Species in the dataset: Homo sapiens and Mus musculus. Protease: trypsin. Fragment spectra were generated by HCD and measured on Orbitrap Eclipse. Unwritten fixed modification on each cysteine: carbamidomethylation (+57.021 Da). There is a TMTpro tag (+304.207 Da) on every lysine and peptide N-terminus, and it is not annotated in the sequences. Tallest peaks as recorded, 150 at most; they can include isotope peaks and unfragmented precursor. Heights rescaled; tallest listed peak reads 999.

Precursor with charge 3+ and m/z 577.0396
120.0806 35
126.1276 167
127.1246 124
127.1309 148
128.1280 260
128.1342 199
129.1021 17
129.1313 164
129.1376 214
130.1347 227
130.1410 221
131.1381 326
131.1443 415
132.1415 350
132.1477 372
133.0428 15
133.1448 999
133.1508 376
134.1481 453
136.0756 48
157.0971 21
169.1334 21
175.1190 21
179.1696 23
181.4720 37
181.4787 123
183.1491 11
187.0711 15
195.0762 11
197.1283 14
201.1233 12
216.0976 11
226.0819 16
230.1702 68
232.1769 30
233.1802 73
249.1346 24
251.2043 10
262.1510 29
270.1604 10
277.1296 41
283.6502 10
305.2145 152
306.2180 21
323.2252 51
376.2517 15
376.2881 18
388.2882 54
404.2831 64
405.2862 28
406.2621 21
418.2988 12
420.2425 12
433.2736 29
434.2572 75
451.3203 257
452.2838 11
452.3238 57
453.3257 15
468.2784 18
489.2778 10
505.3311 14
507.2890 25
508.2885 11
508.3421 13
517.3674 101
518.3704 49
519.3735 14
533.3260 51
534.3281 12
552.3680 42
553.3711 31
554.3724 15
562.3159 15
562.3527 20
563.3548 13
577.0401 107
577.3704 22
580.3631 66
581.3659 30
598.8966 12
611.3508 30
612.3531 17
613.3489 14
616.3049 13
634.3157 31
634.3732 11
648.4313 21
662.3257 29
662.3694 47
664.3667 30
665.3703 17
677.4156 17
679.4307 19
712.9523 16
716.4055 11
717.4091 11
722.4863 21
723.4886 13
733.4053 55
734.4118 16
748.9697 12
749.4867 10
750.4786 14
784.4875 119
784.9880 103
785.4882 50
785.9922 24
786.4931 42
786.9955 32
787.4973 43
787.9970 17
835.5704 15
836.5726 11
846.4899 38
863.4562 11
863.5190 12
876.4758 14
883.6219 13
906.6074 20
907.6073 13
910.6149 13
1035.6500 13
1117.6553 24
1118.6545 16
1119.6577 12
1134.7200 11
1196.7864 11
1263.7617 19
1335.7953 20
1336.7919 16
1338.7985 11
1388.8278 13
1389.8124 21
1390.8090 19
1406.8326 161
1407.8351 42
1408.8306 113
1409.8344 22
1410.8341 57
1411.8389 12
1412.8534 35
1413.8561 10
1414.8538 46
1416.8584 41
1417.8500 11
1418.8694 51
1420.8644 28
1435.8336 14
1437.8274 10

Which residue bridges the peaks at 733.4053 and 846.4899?
Difference 113.0846, in line with leucine or isoleucine (L/I) (residue mass 113.0841).

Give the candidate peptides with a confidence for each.
EVEALKK - high, 95%

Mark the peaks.
y1 (451.32); y2 (883.62); y5 (1196.79); y5++ (598.90); y6++ (648.43); b1 (434.26); b2 (533.33); b3 (662.37); b4 (733.41); b5 (846.49); a1 (406.26); a2 (505.33); a3 (634.37); precursor+++ (577.04); intact tag (305.21); tag reporter (126.13); tag reporter (127.12); tag reporter (127.13); tag reporter (128.13); tag reporter (128.13); tag reporter (129.13); tag reporter (129.14); tag reporter (130.13); tag reporter (130.14); tag reporter (131.14); tag reporter (131.14); tag reporter (132.14); tag reporter (132.15); tag reporter (133.14); tag reporter (133.15); tag reporter (134.15); intact tag iso1 (306.22); y1 iso1 (452.32); y1 iso2 (453.33); b2 iso1 (534.33); precursor+++ iso1 (577.37); b4 iso1 (734.41)

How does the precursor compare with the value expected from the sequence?
Referenced to the computed m/z of 577.0395, the error is +0.2 ppm.

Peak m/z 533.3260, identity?
m/z 533.3260 is labelled b2, which refers to the first 2 residues (EV), charge 1+.

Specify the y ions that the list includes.
y1, y2, y5 and y6.